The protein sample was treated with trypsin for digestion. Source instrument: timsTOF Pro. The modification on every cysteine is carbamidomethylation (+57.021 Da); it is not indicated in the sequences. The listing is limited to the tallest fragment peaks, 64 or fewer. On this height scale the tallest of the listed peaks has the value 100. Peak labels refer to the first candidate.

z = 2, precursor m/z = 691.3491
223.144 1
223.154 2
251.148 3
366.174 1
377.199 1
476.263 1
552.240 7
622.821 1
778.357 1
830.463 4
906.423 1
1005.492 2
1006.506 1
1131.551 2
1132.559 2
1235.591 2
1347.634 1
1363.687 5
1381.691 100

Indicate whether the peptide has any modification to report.
No modification to report.

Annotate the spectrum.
{"377.20": "y3 +TEK", "476.26": "y4 +V", "830.46": "y7 +PEK", "1131.55": "y10 +DAD", "622.82": "y11++ +L", "251.15": "b2 +HL", "366.17": "b3 +D", "552.24": "b5 +AD", "906.42": "b8 +PEK", "1005.49": "b9 +V", "1235.59": "b11 +TE", "223.15": "a2", "1381.69": "parent", "1132.56": "y10 isotope"}

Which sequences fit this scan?
* HLDADPEKVTEK	99%